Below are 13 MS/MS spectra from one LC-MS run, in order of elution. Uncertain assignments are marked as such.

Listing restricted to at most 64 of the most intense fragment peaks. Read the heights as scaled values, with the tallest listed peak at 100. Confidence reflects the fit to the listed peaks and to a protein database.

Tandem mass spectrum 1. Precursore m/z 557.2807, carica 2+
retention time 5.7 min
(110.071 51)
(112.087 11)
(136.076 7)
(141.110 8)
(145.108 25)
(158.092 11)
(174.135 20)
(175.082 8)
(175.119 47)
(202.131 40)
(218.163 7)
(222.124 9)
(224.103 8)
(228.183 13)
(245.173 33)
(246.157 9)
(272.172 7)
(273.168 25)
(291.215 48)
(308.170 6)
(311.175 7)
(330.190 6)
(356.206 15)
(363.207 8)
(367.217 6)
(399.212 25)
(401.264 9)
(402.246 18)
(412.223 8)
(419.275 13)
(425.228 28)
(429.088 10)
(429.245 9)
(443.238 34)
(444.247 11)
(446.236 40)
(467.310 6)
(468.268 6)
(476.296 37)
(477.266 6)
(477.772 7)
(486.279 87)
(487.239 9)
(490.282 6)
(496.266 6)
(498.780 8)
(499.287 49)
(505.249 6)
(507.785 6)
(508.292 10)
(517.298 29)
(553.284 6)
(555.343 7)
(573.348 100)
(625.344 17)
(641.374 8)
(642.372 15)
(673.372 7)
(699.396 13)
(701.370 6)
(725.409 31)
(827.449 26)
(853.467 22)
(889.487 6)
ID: (itraq4)-GATS(ph)PGQK(itraq4) (prob. 0.70); or (itraq4)-GAT(ph)SPGQK(itraq4) (prob. 0.25)
Too few site-determining ions to place the modification firmly.
Matched peaks (best match): 291.215 = y_1 | 419.275 = y_2 | 476.296 = y_3 | 573.348 = y_4 | 202.131 = b_1 | 273.168 = b_2 | 401.264 = y_2-H2O | 402.246 = y_2-NH3 | 642.372 = y_5-H3PO4 | 356.206 = b_3-H2O | 443.238 = b_4-H3PO4 | 174.135 = a_1 | 245.173 = a_2 | 508.292 = prec-H3PO4++ | 145.108 = cleaved tag

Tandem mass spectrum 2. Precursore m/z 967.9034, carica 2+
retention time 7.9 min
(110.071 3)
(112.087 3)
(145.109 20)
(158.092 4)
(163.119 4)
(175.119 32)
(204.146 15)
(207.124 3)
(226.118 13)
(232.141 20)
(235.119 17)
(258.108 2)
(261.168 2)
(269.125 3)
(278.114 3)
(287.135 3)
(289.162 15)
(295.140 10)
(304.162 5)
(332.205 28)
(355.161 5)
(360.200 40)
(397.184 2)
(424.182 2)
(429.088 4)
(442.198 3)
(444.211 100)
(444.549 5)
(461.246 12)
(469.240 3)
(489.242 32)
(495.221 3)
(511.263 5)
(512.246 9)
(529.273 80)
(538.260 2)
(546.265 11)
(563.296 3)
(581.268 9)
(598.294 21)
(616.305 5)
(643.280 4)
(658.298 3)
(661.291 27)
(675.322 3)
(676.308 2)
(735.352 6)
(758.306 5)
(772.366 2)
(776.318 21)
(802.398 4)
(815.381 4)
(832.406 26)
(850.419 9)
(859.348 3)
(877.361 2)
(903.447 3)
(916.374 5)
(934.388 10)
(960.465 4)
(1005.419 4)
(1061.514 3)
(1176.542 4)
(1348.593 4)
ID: (itraq4)-SGAEGDDTGAPHS(ph)PQER (prob. 0.99)
Modified residues: an iTRAQ 4-plex tag on the N-terminus and phosphorylation on S13
Matched peaks: 175.119 = y_1 | 304.162 = y_2 | 529.273 = y_4 | 232.141 = b_1 | 289.162 = b_2 | 360.200 = b_3 | 489.242 = b_4 | 546.265 = b_5 | 661.291 = b_6 | 776.318 = b_7 | 877.361 = b_8 | 934.388 = b_9 | 1005.419 = b_10 | 158.092 = y_1-NH3 | 287.135 = y_2-NH3 | 511.263 = y_4-H2O | 512.246 = y_4-NH3 | 598.294 = y_5-H3PO4 | 735.352 = y_6-H3PO4 | 832.406 = y_7-H3PO4 | 903.447 = y_8-H3PO4 | 960.465 = y_9-H3PO4 | 1061.514 = y_10-H3PO4 | 1176.542 = y_11-H3PO4 | 1348.593 = y_13-H3PO4 | 643.280 = b_6-H2O | 758.306 = b_7-H2O | 859.348 = b_8-H2O | 916.374 = b_9-H2O | 204.146 = a_1 | 261.168 = a_2 | 332.205 = a_3 | 461.246 = a_4 | 207.124 = int PH-CO | 226.118 = int PQ | 235.119 = int PH | 258.108 = int QE | 355.161 = int PQE | 110.071 = imm(H) | 112.087 = imm(R-NH3) | 145.109 = cleaved tag

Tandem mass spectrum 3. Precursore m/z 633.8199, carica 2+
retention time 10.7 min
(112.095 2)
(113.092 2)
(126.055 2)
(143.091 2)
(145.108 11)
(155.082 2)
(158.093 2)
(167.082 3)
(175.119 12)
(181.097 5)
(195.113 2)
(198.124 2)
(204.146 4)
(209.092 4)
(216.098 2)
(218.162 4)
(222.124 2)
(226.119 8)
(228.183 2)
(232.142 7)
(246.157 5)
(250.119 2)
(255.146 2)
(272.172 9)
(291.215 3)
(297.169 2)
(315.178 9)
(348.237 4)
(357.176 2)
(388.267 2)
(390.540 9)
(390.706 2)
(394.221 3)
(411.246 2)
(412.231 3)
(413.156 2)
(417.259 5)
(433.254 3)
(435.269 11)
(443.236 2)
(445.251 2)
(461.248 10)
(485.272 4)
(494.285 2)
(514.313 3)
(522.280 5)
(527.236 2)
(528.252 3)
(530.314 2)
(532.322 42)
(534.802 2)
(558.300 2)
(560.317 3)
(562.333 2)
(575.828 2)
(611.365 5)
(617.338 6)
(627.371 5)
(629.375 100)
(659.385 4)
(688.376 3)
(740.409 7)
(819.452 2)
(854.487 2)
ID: (itraq4)-ST(ph)PQPPSGK(itraq4) (prob. 0.98)
Modified residues: an iTRAQ 4-plex tag on the N-terminus, phosphorylation on T2 and an iTRAQ 4-plex tag on K9
Matched peaks: 291.215 = y_1 | 348.237 = y_2 | 435.269 = y_3 | 532.322 = y_4 | 629.375 = y_5 | 854.487 = y_7 | 232.142 = b_1 | 413.156 = b_2 | 417.259 = y_3-H2O | 514.313 = y_4-H2O | 611.365 = y_5-H2O | 740.409 = y_6-NH3 | 315.178 = b_2-H3PO4 | 412.231 = b_3-H3PO4 | 204.146 = a_1 | 195.113 = int PP | 198.124 = int PQ-CO | 226.119 = int PQ

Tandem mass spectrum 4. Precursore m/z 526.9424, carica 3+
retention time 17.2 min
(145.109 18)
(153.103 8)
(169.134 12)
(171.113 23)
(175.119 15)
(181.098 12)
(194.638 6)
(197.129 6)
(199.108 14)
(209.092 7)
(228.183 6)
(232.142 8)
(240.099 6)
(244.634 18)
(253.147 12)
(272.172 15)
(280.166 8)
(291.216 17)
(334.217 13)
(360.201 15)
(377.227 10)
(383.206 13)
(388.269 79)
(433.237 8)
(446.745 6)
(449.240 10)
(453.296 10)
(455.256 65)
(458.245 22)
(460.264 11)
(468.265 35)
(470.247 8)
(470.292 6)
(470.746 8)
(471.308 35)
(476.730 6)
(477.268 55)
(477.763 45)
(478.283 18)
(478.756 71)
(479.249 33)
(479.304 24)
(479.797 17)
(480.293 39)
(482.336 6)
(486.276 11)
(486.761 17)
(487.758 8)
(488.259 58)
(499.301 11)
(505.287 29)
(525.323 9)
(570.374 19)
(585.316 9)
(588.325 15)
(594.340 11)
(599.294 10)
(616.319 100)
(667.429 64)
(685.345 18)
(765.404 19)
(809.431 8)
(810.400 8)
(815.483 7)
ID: (itraq4)-SQQQPTPVT(ph)PK(itraq4) (prob. 0.99)
Modified residues: an iTRAQ 4-plex tag on the N-terminus, phosphorylation on T9 and an iTRAQ 4-plex tag on K11
Matched peaks: 291.216 = y_1 | 388.269 = y_2 | 194.638 = y_2++ | 765.404 = y_5 | 383.206 = y_5++ | 232.142 = b_1 | 360.201 = b_2 | 488.259 = b_3 | 616.319 = b_4 | 471.308 = y_3-H3PO4 | 570.374 = y_4-H3PO4 | 667.429 = y_5-H3PO4 | 334.217 = y_5-H3PO4++ | 470.247 = b_3-H2O | 599.294 = b_4-NH3 | 460.264 = a_3 | 588.325 = a_4 | 145.109 = cleaved tag

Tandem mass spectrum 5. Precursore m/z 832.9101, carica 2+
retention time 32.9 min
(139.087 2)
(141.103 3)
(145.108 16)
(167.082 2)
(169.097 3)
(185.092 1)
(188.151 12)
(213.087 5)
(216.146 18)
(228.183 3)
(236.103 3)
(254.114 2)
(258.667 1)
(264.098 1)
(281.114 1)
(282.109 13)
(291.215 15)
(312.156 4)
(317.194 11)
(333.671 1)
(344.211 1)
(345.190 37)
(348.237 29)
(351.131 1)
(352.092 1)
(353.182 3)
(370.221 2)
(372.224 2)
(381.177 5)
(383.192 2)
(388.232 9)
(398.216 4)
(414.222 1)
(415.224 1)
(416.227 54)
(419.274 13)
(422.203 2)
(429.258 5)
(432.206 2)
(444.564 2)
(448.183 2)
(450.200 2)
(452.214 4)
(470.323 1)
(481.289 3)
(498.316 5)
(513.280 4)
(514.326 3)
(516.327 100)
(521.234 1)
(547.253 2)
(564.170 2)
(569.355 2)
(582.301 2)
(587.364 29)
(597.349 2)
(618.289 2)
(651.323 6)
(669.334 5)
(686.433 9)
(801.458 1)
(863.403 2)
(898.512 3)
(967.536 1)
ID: (itraq4)-AEAPSS(ph)PDVAPAGK(itraq4) (prob. 0.75); or (itraq4)-AEAPS(ph)SPDVAPAGK(itraq4) (prob. 0.20)
Too few site-determining ions to place the modification firmly.
Matched peaks (best match): 291.215 = y_1 | 348.237 = y_2 | 419.274 = y_3 | 516.327 = y_4 | 587.364 = y_5 | 686.433 = y_6 | 801.458 = y_7 | 898.512 = y_8 | 216.146 = b_1 | 345.190 = b_2 | 416.227 = b_3 | 513.280 = b_4 | 498.316 = y_4-H2O | 967.536 = y_9-H3PO4 | 398.216 = b_3-H2O | 582.301 = b_5-H2O | 669.334 = b_6-H3PO4 | 188.151 = a_1 | 317.194 = a_2 | 388.232 = a_3 | 141.103 = int AP-CO | 167.082 = int PS-H2O | 169.097 = int AP | 185.092 = int PS | 213.087 = int PD | 312.156 = int PDV | 352.092 = int PSS(ph) | 383.192 = int PDVA | 564.170 = int PSS(ph)PD | 145.108 = cleaved tag

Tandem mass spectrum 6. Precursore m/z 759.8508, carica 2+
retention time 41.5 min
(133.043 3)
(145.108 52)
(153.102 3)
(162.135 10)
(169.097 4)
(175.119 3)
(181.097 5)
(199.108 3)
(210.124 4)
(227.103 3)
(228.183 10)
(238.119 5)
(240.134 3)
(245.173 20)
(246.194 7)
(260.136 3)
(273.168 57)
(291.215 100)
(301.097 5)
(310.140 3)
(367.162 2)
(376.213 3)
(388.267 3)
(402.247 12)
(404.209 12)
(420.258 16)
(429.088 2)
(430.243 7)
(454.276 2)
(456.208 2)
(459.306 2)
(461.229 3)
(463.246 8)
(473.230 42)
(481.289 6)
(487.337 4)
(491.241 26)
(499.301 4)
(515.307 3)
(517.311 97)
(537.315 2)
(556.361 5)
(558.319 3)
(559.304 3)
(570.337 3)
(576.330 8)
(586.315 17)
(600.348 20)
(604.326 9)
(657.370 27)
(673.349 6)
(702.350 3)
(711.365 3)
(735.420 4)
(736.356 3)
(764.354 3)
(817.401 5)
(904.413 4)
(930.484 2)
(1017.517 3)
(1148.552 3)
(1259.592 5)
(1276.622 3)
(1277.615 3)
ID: (itraq4)-QMSLC(cam)GT(ph)PEK(itraq4) (prob. 0.99)
Modified residues: an iTRAQ 4-plex tag on the N-terminus, carbamidomethylation on C5, phosphorylation on T7 and an iTRAQ 4-plex tag on K10
Matched peaks: 291.215 = y_1 | 420.258 = y_2 | 517.311 = y_3 | 273.168 = b_1 | 404.209 = b_2 | 491.241 = b_3 | 604.326 = b_4 | 764.354 = b_5 | 402.247 = y_2-H2O | 499.301 = y_3-H2O | 600.348 = y_4-H3PO4 | 657.370 = y_5-H3PO4 | 817.401 = y_6-H3PO4 | 930.484 = y_7-H3PO4 | 1017.517 = y_8-H3PO4 | 1148.552 = y_9-H3PO4 | 473.230 = b_3-H2O | 586.315 = b_4-H2O | 904.413 = b_7-H3PO4 | 245.173 = a_1 | 376.213 = a_2 | 463.246 = a_3 | 576.330 = a_4 | 736.356 = a_5 | 199.108 = int PE-CO | 227.103 = int PE | 133.043 = imm(C(cam)) | 145.108 = cleaved tag

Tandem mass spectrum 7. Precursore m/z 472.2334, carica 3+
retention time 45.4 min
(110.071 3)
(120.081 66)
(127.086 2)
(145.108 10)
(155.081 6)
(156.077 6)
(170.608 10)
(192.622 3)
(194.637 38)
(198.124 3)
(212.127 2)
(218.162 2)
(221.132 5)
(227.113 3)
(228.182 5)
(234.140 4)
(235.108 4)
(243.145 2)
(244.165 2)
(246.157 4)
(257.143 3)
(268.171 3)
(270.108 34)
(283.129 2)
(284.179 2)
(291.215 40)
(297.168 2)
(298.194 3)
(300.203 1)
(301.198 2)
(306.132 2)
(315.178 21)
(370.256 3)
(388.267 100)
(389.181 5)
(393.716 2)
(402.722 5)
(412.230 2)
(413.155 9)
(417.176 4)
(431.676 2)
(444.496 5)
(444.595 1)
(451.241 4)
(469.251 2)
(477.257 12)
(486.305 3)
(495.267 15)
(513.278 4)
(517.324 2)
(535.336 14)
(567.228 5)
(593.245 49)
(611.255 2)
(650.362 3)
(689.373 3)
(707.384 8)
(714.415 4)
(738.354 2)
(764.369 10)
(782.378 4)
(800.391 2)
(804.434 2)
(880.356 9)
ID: (itraq4)-TS(ph)PTPGDFPK(itraq4) (prob. 0.98)
Modified residues: an iTRAQ 4-plex tag on the N-terminus, phosphorylation on S2 and an iTRAQ 4-plex tag on K10
Matched peaks: 291.215 = y_1 | 388.267 = y_2 | 194.637 = y_2++ | 535.336 = y_3 | 268.171 = y_3++ | 650.362 = y_4 | 707.384 = y_5 | 804.434 = y_6 | 402.722 = y_6++ | 246.157 = b_1 | 413.155 = b_2 | 611.255 = b_4 | 880.356 = b_7 | 370.256 = y_2-H2O | 517.324 = y_3-H2O | 689.373 = y_5-H2O | 393.716 = y_6-H2O++ | 315.178 = b_2-H3PO4 | 412.230 = b_3-H3PO4 | 513.278 = b_4-H3PO4 | 593.245 = b_4-H2O | 782.378 = b_7-H3PO4 | 218.162 = a_1 | 127.086 = int PG-CO | 155.081 = int PG | 270.108 = int PGD | 417.176 = int PGDF | 120.081 = imm(F) | 145.108 = cleaved tag

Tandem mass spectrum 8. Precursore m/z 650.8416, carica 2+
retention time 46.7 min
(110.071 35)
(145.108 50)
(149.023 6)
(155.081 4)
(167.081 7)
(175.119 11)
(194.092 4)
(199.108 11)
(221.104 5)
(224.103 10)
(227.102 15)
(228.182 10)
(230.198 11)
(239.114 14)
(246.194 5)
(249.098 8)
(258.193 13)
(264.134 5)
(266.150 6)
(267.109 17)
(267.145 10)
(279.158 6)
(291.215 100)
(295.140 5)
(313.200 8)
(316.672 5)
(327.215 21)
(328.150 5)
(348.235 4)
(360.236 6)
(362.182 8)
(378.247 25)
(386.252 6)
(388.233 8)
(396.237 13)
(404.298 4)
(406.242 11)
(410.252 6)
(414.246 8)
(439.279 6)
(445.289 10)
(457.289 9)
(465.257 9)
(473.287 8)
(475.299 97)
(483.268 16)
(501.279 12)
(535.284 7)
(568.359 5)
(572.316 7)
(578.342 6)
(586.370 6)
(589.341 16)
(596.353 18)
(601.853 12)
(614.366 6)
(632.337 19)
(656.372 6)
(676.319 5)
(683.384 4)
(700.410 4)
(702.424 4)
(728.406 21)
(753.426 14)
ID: (itraq4)-LS(ph)SSLNPSK(itraq4) (prob. 0.80); or (itraq4)-LSS(ph)SLNPSK(itraq4) (prob. 0.10); or (itraq4)-LSSS(ph)LNPSK(itraq4) (prob. 0.05)
Too few site-determining ions to place the modification firmly.
Matched peaks (best match): 291.215 = y_1 | 378.247 = y_2 | 475.299 = y_3 | 589.341 = y_4 | 702.424 = y_5 | 258.193 = b_1 | 360.236 = y_2-H2O | 457.289 = y_3-H2O | 572.316 = y_4-NH3 | 327.215 = b_2-H3PO4 | 414.246 = b_3-H3PO4 | 501.279 = b_4-H3PO4 | 614.366 = b_5-H3PO4 | 728.406 = b_6-H3PO4 | 230.198 = a_1 | 601.853 = prec-H3PO4++ | 145.108 = cleaved tag

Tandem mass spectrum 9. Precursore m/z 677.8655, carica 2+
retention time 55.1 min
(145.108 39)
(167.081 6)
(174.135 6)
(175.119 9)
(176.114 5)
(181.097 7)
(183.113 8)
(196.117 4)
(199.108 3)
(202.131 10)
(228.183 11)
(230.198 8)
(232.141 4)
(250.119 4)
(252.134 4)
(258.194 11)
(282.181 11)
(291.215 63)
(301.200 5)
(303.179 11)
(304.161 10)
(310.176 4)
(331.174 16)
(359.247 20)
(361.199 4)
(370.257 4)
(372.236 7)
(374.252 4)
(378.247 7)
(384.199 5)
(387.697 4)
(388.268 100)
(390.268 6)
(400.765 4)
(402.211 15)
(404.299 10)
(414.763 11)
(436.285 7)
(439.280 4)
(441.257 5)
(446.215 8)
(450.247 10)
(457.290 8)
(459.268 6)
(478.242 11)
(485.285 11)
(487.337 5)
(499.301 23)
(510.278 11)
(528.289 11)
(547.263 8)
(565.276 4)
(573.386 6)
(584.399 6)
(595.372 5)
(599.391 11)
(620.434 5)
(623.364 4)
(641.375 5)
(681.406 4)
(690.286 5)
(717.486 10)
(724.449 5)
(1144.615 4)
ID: (itraq4)-LNSS(ph)IVEPK(itraq4) (prob. 0.90); or (itraq4)-LNS(ph)SIVEPK(itraq4) (prob. 0.10)
Too few site-determining ions to place the modification firmly.
Modified residues: an iTRAQ 4-plex tag on the N-terminus, phosphorylation on S4 and an iTRAQ 4-plex tag on K9
Matched peaks (best match): 291.215 = y_1 | 388.268 = y_2 | 258.194 = b_1 | 372.236 = b_2 | 459.268 = b_3 | 370.257 = y_2-H2O | 499.301 = y_3-H2O | 441.257 = b_3-H2O | 528.289 = b_4-H3PO4 | 641.375 = b_5-H3PO4 | 230.198 = a_1 | 145.108 = cleaved tag

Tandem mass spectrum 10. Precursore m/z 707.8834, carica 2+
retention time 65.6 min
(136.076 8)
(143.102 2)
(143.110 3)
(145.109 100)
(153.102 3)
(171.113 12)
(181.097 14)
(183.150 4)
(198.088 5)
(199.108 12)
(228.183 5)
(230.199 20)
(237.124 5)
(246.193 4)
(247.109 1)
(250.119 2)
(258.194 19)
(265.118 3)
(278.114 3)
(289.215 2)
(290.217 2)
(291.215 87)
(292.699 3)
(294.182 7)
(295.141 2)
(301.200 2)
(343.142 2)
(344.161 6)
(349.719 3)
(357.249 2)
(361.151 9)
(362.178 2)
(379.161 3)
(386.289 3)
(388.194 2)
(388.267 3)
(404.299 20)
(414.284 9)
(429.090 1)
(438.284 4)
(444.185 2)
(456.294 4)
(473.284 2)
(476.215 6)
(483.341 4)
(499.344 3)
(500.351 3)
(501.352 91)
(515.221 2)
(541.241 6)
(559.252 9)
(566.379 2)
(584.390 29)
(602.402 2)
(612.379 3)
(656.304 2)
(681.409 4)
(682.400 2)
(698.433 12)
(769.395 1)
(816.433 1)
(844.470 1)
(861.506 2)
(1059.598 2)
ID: (itraq4)-IPTYNT(ph)PLK(itraq4) (prob. 0.99)
Modified residues: an iTRAQ 4-plex tag on the N-terminus, phosphorylation on T6 and an iTRAQ 4-plex tag on K9
Matched peaks: 291.215 = y_1 | 404.299 = y_2 | 501.352 = y_3 | 258.194 = b_1 | 456.294 = b_3 | 386.289 = y_2-H2O | 483.341 = y_3-H2O | 584.390 = y_4-H3PO4 | 292.699 = y_4-H3PO4++ | 698.433 = y_5-H3PO4 | 349.719 = y_5-H3PO4++ | 1059.598 = y_8-H3PO4 | 438.284 = b_3-H2O | 816.433 = b_6-H3PO4 | 230.199 = a_1 | 171.113 = int PT-CO | 181.097 = int PT-H2O | 199.108 = int PT | 237.124 = int TY-CO | 247.109 = int TY-H2O | 250.119 = int YN-CO | 265.118 = int TY | 278.114 = int YN | 361.151 = int TYN-H2O | 379.161 = int TYN | 476.215 = int PTYN | 136.076 = imm(Y) | 145.109 = cleaved tag

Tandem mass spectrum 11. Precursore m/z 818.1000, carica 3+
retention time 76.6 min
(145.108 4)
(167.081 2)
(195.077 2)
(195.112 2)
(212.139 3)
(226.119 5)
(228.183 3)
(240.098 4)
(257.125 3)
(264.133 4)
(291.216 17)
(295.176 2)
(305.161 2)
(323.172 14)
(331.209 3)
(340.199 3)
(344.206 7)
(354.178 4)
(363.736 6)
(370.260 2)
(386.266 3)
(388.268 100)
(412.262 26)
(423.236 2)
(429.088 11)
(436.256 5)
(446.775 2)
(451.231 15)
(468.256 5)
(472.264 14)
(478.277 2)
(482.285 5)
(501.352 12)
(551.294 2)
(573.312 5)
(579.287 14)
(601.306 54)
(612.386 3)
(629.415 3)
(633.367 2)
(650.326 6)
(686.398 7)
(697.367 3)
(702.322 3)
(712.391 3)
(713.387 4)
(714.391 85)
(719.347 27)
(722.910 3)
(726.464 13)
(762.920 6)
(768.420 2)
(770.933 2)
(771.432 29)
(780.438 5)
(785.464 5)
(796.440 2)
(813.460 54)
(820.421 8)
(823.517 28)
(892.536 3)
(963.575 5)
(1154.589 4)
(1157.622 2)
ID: (itraq4)-AQQELVPPQQQAS(ph)PPQLPK(itraq4) (prob. 0.99)
Modified residues: an iTRAQ 4-plex tag on the N-terminus, phosphorylation on S13 and an iTRAQ 4-plex tag on K19
Matched peaks: 291.216 = y_1 | 388.268 = y_2 | 501.352 = y_3 | 629.415 = y_4 | 726.464 = y_5 | 363.736 = y_5++ | 823.517 = y_6 | 412.262 = y_6++ | 820.421 = y_13++ | 344.206 = b_2 | 472.264 = b_3 | 601.306 = b_4 | 714.391 = b_5 | 813.460 = b_6 | 370.260 = y_2-H2O | 612.386 = y_4-NH3 | 892.536 = y_7-H3PO4 | 446.775 = y_7-H3PO4++ | 963.575 = y_8-H3PO4 | 722.910 = y_12-H3PO4++ | 771.432 = y_13-H3PO4++ | 697.367 = b_5-NH3 | 796.440 = b_6-NH3 | 573.312 = a_4 | 686.398 = a_5 | 785.464 = a_6 | 195.112 = int PP | 226.119 = int PQ | 257.125 = int QQ | 323.172 = int PPQ | 354.178 = int PQQ | 436.256 = int PPQL | 451.231 = int PPQQ | 579.287 = int PPQQQ | 650.326 = int PPQQQA | 145.108 = cleaved tag

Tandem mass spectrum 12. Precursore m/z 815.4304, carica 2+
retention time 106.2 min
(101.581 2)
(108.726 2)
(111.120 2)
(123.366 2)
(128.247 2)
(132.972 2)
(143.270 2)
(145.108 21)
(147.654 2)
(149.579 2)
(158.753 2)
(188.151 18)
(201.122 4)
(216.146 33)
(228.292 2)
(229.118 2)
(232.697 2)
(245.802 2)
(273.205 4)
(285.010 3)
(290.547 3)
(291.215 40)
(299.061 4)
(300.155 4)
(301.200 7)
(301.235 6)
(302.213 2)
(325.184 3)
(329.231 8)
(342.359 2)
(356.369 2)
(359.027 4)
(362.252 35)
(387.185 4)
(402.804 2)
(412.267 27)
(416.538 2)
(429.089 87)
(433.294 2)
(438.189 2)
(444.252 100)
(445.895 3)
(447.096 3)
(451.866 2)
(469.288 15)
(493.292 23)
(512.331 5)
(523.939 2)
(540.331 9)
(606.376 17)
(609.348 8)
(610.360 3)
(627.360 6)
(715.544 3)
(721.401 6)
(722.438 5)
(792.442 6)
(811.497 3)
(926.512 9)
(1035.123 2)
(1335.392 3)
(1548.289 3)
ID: (itraq4)-AIT(ph)GASLADIMAK(itraq4) (prob. 0.99)
Modified residues: an iTRAQ 4-plex tag on the N-terminus, phosphorylation on T3 and an iTRAQ 4-plex tag on K13
Matched peaks: 291.215 = y_1 | 362.252 = y_2 | 493.292 = y_3 | 606.376 = y_4 | 721.401 = y_5 | 792.442 = y_6 | 216.146 = b_1 | 329.231 = b_2 | 273.205 = y_1-H2O | 412.267 = b_3-H3PO4 | 469.288 = b_4-H3PO4 | 540.331 = b_5-H3PO4 | 627.360 = b_6-H3PO4 | 926.512 = b_9-H3PO4 | 188.151 = a_1 | 301.235 = a_2 | 201.122 = int SL | 229.118 = int DI | 300.155 = int LAD | 387.185 = int SLAD | 145.108 = cleaved tag

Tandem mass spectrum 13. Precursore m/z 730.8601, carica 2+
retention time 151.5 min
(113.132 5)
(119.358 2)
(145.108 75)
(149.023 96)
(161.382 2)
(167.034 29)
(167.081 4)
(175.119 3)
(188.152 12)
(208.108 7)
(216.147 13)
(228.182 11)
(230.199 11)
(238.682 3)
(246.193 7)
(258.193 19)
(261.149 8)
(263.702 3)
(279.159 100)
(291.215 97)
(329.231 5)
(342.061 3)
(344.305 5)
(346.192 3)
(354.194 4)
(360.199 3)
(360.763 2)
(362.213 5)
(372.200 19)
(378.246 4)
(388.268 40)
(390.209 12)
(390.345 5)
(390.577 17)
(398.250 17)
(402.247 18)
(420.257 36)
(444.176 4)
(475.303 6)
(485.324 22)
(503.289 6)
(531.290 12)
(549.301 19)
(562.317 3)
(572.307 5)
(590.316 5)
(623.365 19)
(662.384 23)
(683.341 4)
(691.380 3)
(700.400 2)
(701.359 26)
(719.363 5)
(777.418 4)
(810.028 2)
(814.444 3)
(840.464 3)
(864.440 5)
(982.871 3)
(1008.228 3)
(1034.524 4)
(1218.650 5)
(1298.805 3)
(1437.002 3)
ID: (itraq4)-LAS(ph)TSDIEEK(itraq4) (prob. 0.95)
Modified residues: an iTRAQ 4-plex tag on the N-terminus, phosphorylation on S3 and an iTRAQ 4-plex tag on K10
Matched peaks: 291.215 = y_1 | 420.257 = y_2 | 549.301 = y_3 | 662.384 = y_4 | 777.418 = y_5 | 864.440 = y_6 | 258.193 = b_1 | 329.231 = b_2 | 402.247 = y_2-H2O | 531.290 = y_3-H2O | 398.250 = b_3-H3PO4 | 701.359 = b_6-H3PO4 | 814.444 = b_7-H3PO4 | 230.199 = a_1 | 145.108 = cleaved tag

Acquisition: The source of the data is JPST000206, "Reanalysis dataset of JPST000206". Sample species: Homo sapiens. Quantitative phosphoproteomics comparing a metastatic clone of the colorectal cancer cell line HCT116 with its non-metastatic parent clone. Enzyme: trypsin. Data were collected on LTQ Orbitrap Velos.